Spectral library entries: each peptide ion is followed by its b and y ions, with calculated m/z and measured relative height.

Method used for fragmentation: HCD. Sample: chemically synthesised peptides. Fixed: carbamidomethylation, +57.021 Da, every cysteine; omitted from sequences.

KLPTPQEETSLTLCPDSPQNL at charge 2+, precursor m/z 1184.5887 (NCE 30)
132.102,1 y1+
242.186,5 b2+
246.145,4 y2+
374.203,5 y3+
440.287,9 b4+
471.256,100 y4+
558.288,22 y5+
770.368,85 y7+
794.441,5 b7+
799.908,2 b14++
923.483,5 b8+
930.399,33 y8+
949.464,2 b17++
1024.531,5 b9+
1043.483,3 y9+
1111.563,3 b10+
1144.530,3 y10+
1224.647,13 b11+
1325.695,7 b12+
1438.779,12 b13+
1598.809,8 b14+

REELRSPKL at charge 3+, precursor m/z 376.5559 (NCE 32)
132.102,51 y1+
260.197,5 y2+
286.151,17 b2+
300.695,3 y5++
342.693,100 b5++
357.237,6 y6++
386.209,75 b6++
415.194,47 b3+
434.735,21 b7++
498.783,82 b8++
528.278,14 b4+
600.383,6 y5+
684.379,5 b5+

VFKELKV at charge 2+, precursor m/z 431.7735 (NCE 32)
118.086,30 y1+
246.181,43 y2+
247.144,17 b2+
308.705,13 y5++
359.265,27 y3+
373.234,8 b6++
375.239,13 b3+
382.239,47 y6++
488.308,31 y4+
504.282,25 b4+
616.403,100 y5+
745.461,6 b6+
763.471,79 y6+

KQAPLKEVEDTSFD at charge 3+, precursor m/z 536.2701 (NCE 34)
134.045,100 y1+
257.161,7 b2+
281.113,41 y2+
328.198,30 b3+
398.240,2 b7++
425.251,2 b4+
447.774,4 b8++
512.295,6 b9++
538.335,12 b5+
569.809,9 b10++
620.333,4 b11++
663.849,7 b12++
666.430,2 b6+
795.472,2 b7+
894.541,1 b8+
1023.583,1 b9+

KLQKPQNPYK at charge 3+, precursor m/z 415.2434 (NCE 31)
147.113,73 y1+
242.186,5 b2+
310.176,16 y2+
362.229,3 b6++
370.245,14 b3+
373.695,8 y6++
407.229,38 y3+
419.251,14 b7++
437.743,22 y7++
467.777,22 b8++
498.340,5 b4+
501.772,8 y8++
521.272,27 y4+
549.309,8 b9++
558.314,38 y9++
649.330,8 y5+
746.383,100 y6+
837.494,5 b7+
874.478,30 y7+